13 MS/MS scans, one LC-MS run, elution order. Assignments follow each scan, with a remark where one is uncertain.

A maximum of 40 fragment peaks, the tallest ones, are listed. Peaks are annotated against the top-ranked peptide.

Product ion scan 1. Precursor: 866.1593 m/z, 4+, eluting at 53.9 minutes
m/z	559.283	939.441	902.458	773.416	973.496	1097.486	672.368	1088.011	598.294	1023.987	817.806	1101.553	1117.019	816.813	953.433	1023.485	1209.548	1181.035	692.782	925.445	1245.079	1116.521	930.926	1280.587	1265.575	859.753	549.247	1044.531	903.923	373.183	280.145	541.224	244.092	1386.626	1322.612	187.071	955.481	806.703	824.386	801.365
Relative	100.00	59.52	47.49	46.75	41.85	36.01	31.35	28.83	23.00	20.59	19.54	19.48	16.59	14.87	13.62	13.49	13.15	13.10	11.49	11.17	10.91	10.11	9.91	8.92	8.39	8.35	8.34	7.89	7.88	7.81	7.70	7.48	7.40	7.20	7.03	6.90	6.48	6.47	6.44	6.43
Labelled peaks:
559.283 → y5
280.145 → y5(2+)
672.368 → y6 +L
773.416 → y7 +T
902.458 → y8 +E
973.496 → y9 +A
1044.531 → y10 +A
1101.553 → y11 +G
373.183 → b3 +RSE
598.294 → b5 +PQ
824.386 → b7 +PE
953.433 → b8 +E
1097.486 → b10 +GS
549.247 → b10(2+)
1265.575 → b12 +PA
903.923 → b18(2+)
939.441 → b19(2+) +A
1023.485 → b21(2+) +PA
1088.011 → b22(2+) +E
1116.521 → b23(2+) +G
1181.035 → b24(2+) +E
1209.548 → b25(2+) +G
806.703 → b25(3+)
1245.079 → b26(2+) +A
1280.587 → b27(2+) +A
955.481 → y9-H2O
930.926 → b19-NH3(2+)
1386.626 → b29-H2O(2+)
187.071 → int EG
244.092 → int GEG
541.224 → int PAEGEG
1023.987 → b21(2+) iso1
1117.019 → b23(2+) iso1
Possible peptides:
1) RSEPQPEEGSPAGGQK[Carbamidomethyl]GGAPAEGEGAAETLPEASR (70%)
2) other (30%)

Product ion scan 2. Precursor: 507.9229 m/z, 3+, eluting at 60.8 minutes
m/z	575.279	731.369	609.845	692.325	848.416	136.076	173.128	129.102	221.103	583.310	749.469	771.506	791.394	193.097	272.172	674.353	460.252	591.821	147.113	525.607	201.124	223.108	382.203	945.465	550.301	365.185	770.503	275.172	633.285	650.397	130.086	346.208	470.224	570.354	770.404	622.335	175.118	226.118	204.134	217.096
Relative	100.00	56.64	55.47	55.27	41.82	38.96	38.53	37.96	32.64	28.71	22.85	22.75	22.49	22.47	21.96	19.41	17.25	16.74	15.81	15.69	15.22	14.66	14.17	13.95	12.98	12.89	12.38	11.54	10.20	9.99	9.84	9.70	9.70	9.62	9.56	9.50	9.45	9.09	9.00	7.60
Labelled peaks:
147.113 → y1 +K
275.172 → y3 +GA
346.208 → y4 +A
460.252 → y5 +N
575.279 → y6 +D
674.353 → y7 +V
731.369 → y8 +G
945.465 → y10 +DV
622.335 → y12(2+) +IK[Carbamidomethyl]
692.325 → b5
791.394 → b6 +V
848.416 → b7 +G
129.102 → y1-H2O
130.086 → y1-NH3
201.124 → y2-NH3
136.076 → imm(Y)
Possible peptides:
1) YDIK[Carbamidomethyl]DVGVDNAGAK (50%)
2) [Carbamidomethyl]-YDIKDVGVDNAGAK (20%)
3) other (30%)

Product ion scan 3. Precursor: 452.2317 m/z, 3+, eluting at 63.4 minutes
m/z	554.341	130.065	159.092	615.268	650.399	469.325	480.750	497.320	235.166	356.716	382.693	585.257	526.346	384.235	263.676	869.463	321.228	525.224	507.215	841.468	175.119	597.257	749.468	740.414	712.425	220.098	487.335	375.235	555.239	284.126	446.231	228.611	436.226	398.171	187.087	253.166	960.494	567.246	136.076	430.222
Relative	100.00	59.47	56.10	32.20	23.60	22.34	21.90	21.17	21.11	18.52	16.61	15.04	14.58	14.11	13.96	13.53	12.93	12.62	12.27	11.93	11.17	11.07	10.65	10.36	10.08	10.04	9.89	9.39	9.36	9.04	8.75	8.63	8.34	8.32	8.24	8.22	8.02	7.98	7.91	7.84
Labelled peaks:
175.119 → y1 +R
375.235 → y3 +SL
615.268 → y5 +E[Cation:Al]S
384.235 → b4
497.320 → b5 +L
554.341 → b6 +G
740.414 → b7 +W
597.257 → y5-H2O
253.166 → b2-NH3
469.325 → a5
526.346 → a6
712.425 → a7
446.231 → precursor-H2O(3+)
159.092 → imm(W)
Possible peptides:
1) LRGGLGWESSLR plus an aluminium ion in place of three protons (+23.958 Da), site not determined (90%)
Organism: Homo sapiens

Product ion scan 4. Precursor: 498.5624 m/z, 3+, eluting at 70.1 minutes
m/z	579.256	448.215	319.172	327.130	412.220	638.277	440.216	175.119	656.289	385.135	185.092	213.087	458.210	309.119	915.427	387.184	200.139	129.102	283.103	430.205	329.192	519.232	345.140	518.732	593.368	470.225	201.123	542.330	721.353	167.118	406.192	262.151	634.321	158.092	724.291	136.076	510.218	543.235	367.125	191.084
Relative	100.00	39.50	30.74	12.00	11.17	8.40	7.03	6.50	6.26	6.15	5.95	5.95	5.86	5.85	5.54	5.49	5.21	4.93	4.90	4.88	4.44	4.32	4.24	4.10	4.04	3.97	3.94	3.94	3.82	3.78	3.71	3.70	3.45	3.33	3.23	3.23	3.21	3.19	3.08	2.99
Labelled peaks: -
Possible peptides: no reliable match

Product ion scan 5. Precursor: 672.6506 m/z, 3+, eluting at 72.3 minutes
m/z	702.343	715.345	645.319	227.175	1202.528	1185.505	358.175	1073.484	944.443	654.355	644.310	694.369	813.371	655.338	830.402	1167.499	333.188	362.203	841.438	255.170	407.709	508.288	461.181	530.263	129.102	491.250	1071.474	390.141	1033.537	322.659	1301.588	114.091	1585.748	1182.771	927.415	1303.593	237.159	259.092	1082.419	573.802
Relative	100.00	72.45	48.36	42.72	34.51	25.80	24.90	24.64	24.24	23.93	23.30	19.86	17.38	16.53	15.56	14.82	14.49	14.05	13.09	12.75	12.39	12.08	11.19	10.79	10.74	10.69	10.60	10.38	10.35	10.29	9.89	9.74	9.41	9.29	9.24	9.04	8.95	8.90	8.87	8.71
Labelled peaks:
362.203 → y3 +SQK
491.250 → y4 +E
645.319 → y6 +PG
702.343 → y7 +G
830.402 → y8 +Q
944.443 → y9 +N
1073.484 → y10 +E
1202.528 → y11 +E
1301.588 → y12 +V
255.170 → b2 +[Acetyl]-VI
530.263 → b5 +AGM[Oxidation]
644.310 → b6 +N
715.345 → b7 +A
129.102 → y1-H2O
813.371 → y8-NH3
927.415 → y9-NH3
1185.505 → y11-NH3
237.159 → b2-H2O
114.091 → a1
227.175 → a2
259.092 → int EE
390.141 → int AGM[Oxidation]N
Possible peptides:
1) [Acetyl]-VIAGM[Oxidation]NAVEENQGPGESQK (85%)
2) other (15%)
Monoisotopic mass: 2014.9266 Da | Explained intensity: 69% | Backbone bonds with an ion: 12 of 18 | Organism: Homo sapiens

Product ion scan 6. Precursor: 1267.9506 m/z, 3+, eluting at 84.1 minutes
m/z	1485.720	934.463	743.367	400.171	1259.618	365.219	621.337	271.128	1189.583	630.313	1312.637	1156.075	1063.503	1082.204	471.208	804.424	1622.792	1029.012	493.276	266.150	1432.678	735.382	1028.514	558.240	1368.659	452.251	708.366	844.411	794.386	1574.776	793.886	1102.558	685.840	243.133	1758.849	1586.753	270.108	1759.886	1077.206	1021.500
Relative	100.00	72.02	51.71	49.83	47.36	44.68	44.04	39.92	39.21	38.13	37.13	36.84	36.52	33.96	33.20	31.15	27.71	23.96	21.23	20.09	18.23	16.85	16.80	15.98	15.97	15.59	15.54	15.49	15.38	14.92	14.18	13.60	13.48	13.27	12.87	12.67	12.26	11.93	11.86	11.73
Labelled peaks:
804.424 → y8
1063.503 → y11 +GSD
1259.618 → y13 +PV
630.313 → y13(2+)
1485.720 → y15 +PE
743.367 → y15(2+)
1586.753 → y16 +T
793.886 → y16(2+)
844.411 → y17(2+) +T
1758.849 → y18 +A
1028.514 → y21(2+) +PTV
1156.075 → y24(2+) +PAS
1312.637 → y27(2+) +PTD
1622.792 → y33(2+)
271.128 → b2 +[Acetyl]-VE
400.171 → b3 +E
471.208 → b4 +A
558.240 → b5 +S
243.133 → a2
266.150 → int PPA
365.219 → int PPAV
493.276 → int PPAVQ
621.337 → int PPAVQQ
794.386 → y16(2+) iso1
1029.012 → y21(2+) iso1
Possible peptides:
1) [Acetyl]-VEEASPPAVQQPTDPASPTVATTPEPVGSDAGDKNATK (35%)
2) other (65%)

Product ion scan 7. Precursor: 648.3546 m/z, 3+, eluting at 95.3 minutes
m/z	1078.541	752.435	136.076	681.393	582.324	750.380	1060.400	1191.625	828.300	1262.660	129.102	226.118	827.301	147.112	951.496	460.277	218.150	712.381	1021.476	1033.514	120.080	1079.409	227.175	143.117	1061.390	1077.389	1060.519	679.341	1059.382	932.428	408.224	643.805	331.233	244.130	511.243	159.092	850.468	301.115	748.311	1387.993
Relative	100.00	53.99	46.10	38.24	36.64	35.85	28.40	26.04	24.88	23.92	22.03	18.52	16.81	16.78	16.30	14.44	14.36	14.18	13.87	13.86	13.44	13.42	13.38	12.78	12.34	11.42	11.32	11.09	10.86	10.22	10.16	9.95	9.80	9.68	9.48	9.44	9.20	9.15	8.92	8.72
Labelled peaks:
147.112 → y1 +K
218.150 → y2 +A
331.233 → y3 +L
460.277 → y4 +E
1078.541 → y9
1191.625 → y10 +L
1262.660 → y11 +A
850.468 → y16(2+)
244.130 → b2 +DK
582.324 → b6
681.393 → b7 +V
752.435 → b8 +A
129.102 → y1-H2O
932.428 → y8-H2O
226.118 → b2-H2O
136.076 → imm(Y)
Possible peptides:
1) DKPLGAVALKSYE[Dehydrated]EELAK (30%)
2) DKPLGAVALKSYEE[Dehydrated]ELAK (30%)
3) DKPLGAVALKS[Dehydrated]YEEELAK (25%)
4) other (15%)
Organism: Escherichia coli

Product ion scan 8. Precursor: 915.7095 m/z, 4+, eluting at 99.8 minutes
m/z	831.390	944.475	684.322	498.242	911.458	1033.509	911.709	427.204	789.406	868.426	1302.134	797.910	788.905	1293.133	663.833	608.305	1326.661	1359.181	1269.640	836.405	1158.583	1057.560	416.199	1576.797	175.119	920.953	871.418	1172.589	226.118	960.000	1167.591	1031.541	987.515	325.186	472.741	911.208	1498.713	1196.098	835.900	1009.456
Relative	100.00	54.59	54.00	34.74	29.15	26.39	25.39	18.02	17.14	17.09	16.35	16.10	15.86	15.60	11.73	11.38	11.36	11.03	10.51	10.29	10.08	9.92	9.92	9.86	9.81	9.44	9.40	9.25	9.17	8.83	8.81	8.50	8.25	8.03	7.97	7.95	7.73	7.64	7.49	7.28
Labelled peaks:
175.119 → y1 +R
427.204 → y3 +HD
498.242 → y4 +A
684.322 → y5 +W
831.390 → y6 +F
416.199 → y6(2+)
944.475 → y7 +I
472.741 → y7(2+)
1057.560 → y8 +I
1172.589 → y9 +D
1269.640 → y10 +P
1326.661 → y11 +G
663.833 → y11(2+)
1498.713 → y13 +GD
835.900 → y15(2+) +AT
871.418 → y16(2+) +A
920.953 → y17(2+) +V
1033.509 → y19(2+) +PQ
608.305 → b5
797.910 → b13(2+)
960.000 → b16(2+) +PQV
1167.591 → b21(2+)
1196.098 → b22(2+) +G
1302.134 → b24(2+) +PD
868.426 → b24(3+)
1576.797 → b13-H2O
788.905 → b13-H2O(2+)
1158.583 → b21-H2O(2+)
1293.133 → b24-H2O(2+)
911.208 → precursor-H2O(4+)
911.458 → precursor-NH3(4+)
226.118 → int PQ
325.186 → int PQV
789.406 → b13-H2O(2+) iso1
836.405 → y15(2+) iso1
911.709 → precursor-NH3(4+) iso1
Possible peptides:
1) [Acetyl]-VTVEHPDKLEEKFPQVAATGDGPDIIFWAHDR (70%)
2) other (30%)

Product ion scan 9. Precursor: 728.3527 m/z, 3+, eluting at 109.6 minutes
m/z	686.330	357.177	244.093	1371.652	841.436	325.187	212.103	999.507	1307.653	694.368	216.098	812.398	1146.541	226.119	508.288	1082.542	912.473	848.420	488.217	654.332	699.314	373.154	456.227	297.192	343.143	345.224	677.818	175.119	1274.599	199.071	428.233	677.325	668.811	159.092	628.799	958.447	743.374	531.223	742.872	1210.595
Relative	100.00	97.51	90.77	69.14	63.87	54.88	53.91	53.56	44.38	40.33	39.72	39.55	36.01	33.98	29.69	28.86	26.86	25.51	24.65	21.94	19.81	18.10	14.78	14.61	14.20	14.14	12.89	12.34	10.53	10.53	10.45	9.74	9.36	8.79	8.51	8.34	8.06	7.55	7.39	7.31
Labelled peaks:
175.119 → y1 +R
345.224 → y3 +AV
508.288 → y4 +Y
694.368 → y5 +W
841.436 → y6 +F
912.473 → y7 +A
999.507 → y8 +S
1146.541 → y9 +M[Oxidation]
1274.599 → y10 +Q
1371.652 → y11 +P
686.330 → y11(2+)
742.872 → y12(2+) +I
848.420 → y14(2+) +PN
244.093 → b2 +[Carbamidomethyl]-GE
357.177 → b3 +I
488.217 → b4 +M
699.314 → b6 +PN
812.398 → b7 +I
1082.542 → y9-CH4SO
1210.595 → y10-CH4SO
628.799 → y10-H2O(2+)
1307.653 → y11-CH4SO
654.332 → y11-CH4SO(2+)
677.325 → y11-H2O(2+)
677.818 → y11-NH3(2+)
216.098 → a2
212.103 → int PN
226.119 → int PQ
325.187 → int PNI
343.143 → int MPN
373.154 → int PQM[Oxidation]
456.227 → int IMPN
531.223 → int PQM[Oxidation]SA
159.092 → imm(W)
743.374 → y12(2+) iso1
Possible peptides:
1) [Carbamidomethyl]-GEIMPNIPQM[Oxidation]SAFWYAVR (50%)
2) GE[Carbamidomethyl]IMPNIPQM[Oxidation]SAFWYAVR (25%)
3) other (25%)

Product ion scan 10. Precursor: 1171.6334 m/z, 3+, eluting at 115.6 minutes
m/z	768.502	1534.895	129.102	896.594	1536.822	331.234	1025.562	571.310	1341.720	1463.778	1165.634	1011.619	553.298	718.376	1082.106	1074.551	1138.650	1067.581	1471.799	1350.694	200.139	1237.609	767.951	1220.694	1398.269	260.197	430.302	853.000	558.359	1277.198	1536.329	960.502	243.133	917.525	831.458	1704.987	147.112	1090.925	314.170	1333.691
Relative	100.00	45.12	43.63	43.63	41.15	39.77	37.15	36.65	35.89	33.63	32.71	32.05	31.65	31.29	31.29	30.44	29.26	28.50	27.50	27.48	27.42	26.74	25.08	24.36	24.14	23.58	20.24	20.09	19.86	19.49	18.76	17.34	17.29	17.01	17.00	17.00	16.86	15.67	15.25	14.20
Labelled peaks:
147.112 → y1 +K
260.197 → y2 +L
331.234 → y3 +A
430.302 → y4 +V
558.359 → y6 +GA
768.502 → y8 +PL
896.594 → y9 +K
1011.619 → y10 +D
1534.895 → y15
767.951 → y15(2+)
1704.987 → y17 +GL
853.000 → y17(2+)
917.525 → y18(2+) +E
1025.562 → y20(2+) +TD
1082.106 → y21(2+) +L
1138.650 → y22(2+) +L
1277.198 → y24(2+) +NY
1341.720 → y25(2+) +E
1398.269 → y26(2+) +L
1471.799 → y27(2+) +F
1536.329 → y28(2+) +E
1090.925 → y30(3+) +AK
243.133 → b2 +EL
314.170 → b3 +A
571.310 → b5 +KE
718.376 → b6 +F
831.458 → b7 +L
960.502 → b8 +E
1074.551 → b9 +N
1237.609 → b10 +Y
1350.694 → b11 +L
1463.778 → b12 +L
129.102 → y1-H2O
553.298 → b5-H2O
1165.634 → precursor-H2O(3+)
200.139 → int AK
1536.822 → y28(2+) iso1
Possible peptides:
1) ELAKEFLENYLLTDEGLE[Dehydrated]AVNKDKPLGAVALK (75%)
2) other (25%)

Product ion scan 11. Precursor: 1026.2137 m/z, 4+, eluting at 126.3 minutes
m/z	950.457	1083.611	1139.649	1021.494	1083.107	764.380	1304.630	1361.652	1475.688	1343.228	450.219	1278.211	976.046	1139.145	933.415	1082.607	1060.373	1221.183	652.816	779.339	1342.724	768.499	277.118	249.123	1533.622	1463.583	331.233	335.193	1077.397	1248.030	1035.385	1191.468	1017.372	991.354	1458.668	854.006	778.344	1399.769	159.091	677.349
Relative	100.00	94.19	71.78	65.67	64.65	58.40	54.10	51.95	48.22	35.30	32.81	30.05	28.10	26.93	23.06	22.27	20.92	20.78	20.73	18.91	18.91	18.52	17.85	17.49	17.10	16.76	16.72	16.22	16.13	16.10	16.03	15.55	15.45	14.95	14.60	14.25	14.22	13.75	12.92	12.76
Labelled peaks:
335.193 → y3 +TSK
450.219 → y4 +D
677.349 → y6 +NI
764.380 → y7 +S
950.457 → y8 +W
1021.494 → y9 +A
1304.630 → y11 +PW
652.816 → y11(2+)
1361.652 → y12 +G
1475.688 → y13 +N
1035.385 → b9
933.415 → b26(3+)
1458.668 → y13-NH3
1017.372 → b9-H2O
Possible peptides:
1) HMNADTDYSIAEAAFNK[Formyl]GETAM[Oxidation]TINGPWAWSNIDTSK (35%)
2) other (65%)

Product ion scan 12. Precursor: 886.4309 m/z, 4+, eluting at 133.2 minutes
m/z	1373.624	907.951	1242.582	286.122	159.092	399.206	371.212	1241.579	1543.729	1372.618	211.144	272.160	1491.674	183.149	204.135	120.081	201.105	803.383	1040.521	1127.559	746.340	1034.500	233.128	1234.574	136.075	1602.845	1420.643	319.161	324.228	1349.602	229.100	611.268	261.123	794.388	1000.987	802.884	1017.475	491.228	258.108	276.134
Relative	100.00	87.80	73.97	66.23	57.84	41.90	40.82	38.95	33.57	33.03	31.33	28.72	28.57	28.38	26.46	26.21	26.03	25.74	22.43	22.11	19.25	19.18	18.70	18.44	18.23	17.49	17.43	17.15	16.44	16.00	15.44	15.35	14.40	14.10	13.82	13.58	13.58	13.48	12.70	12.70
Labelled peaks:
204.135 → y2 +GK
319.161 → y3 +N[Deamidated]
611.268 → y5 +YE
1234.574 → y11
1349.602 → y12 +D
1420.643 → y13 +A
1491.674 → y14 +A
746.340 → y14(2+)
802.884 → y15(2+) +I
907.951 → y17(2+) +PL
1000.987 → y18(2+) +W
272.160 → b3 +SAL
1034.500 → b9
1017.475 → b9-NH3
258.108 → int AAD
324.228 → int PLI
120.081 → imm(F)
136.075 → imm(Y)
159.092 → imm(W)
803.383 → y15(2+) iso1
Possible peptides:
1) SALMFNLQEPYFTWPLIAADGGYAFKYEN[Deamidated]GK (90%)
Monoisotopic mass: 3541.6904 Da | Explained intensity: 43% | Backbone bonds with an ion: 12 of 30 | Organism: Escherichia coli

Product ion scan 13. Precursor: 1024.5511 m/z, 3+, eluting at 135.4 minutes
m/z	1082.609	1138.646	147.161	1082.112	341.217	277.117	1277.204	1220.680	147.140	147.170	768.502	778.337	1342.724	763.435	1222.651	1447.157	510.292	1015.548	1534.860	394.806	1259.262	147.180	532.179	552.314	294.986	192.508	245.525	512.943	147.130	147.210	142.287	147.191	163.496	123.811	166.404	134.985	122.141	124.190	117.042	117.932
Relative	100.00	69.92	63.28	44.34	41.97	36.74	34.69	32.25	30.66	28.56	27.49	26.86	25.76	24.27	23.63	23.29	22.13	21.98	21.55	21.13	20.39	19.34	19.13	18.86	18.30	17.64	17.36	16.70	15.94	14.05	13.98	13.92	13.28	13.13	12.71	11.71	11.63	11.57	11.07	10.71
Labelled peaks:
768.502 → y8
1082.112 → y21(2+)
1138.646 → y22(2+) +L
1277.204 → y24(2+) +NY
277.117 → b2 +EF
778.337 → b6-H2O
341.217 → int LGAV
1082.609 → y21(2+) iso1
Possible peptides:
1) EFLENYLLTDEGLE[Dehydrated]AVNKDKPLGAVALK (10%)
2) EFLENYLLTDE[Dehydrated]GLEAVNKDKPLGAVALK (10%)
3) EFLENYLLTD[Dehydrated]EGLEAVNKDKPLGAVALK (5%)
4) EFLENYLLTDEGLEAVNKD[Dehydrated]KPLGAVALK (5%)
5) other (70%)

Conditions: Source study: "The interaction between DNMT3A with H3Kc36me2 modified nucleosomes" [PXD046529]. The sample was taken from Homo sapiens. Cross-linking mass spectrometry of recombinant DNMT3A1 (residues 1-427) bound to H3Kc36me2-modified nucleosomes, to map the interfaces between the methyltransferase and the nucleosome. All runs come from one cross-linked complex and are repeat injections or replicates, with no condition groups. Recorded for this sample: material: recombinant DNMT3A1 (1-427) in complex with H3Kc36me2 nucleosomes; treatment: EDC/sulfo-NHS cross-linking; extract: gel bands above DNMT3A1 1-427, tryptic digest. The digest was prepared with trypsin. Instrument for these spectra: Orbitrap Fusion Lumos.